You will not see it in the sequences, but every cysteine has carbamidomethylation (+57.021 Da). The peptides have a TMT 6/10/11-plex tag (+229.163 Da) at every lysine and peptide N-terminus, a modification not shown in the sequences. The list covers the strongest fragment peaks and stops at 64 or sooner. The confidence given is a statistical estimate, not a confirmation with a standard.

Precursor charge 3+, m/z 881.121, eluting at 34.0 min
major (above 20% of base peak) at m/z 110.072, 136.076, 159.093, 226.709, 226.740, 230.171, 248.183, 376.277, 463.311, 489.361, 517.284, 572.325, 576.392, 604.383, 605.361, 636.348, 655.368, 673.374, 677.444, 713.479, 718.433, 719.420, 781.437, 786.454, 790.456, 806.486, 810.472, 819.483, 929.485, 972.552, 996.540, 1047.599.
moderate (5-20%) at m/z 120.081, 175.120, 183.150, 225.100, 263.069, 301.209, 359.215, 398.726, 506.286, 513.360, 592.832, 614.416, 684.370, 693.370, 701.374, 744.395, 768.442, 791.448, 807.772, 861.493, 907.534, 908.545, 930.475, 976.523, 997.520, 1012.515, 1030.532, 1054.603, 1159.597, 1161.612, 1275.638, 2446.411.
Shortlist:
1. DNLTLWTSDM(ox)QDDAADDIK | 90%
Modified residues: oxidation on M10; Share of listed intensity explained: 35%; Cleavages seen: 12 of 18; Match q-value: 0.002; Protein match: GRF1 (AXX17_At4g10320, A0A178UZ53); Position in protein: 234-252; Residues the ladder does not order: D1-L3, T7-D9, M10-D12
Peak assignments:
  159.093 imm. W
  230.171 cleaved tag
  376.277 y_1
  489.361 y_2
  572.325 b_3
  604.383 y_3
  655.368 b_4-H2O
  673.374 b_4
  719.420 y_4
  768.442 b_5-H2O
  786.454 b_5
  790.456 y_5
  791.448 y_5+i
  861.493 y_6
  972.552 b_6
  976.523 y_7
  1275.638 b_9

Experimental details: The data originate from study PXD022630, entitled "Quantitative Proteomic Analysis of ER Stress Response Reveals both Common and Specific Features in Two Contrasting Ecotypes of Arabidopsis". This one is from Arabidopsis thaliana. Sample conditions: material: whole seedlings. The proteins were cleaved with trypsin. Instrument: Q Exactive; fragmentation: HCD.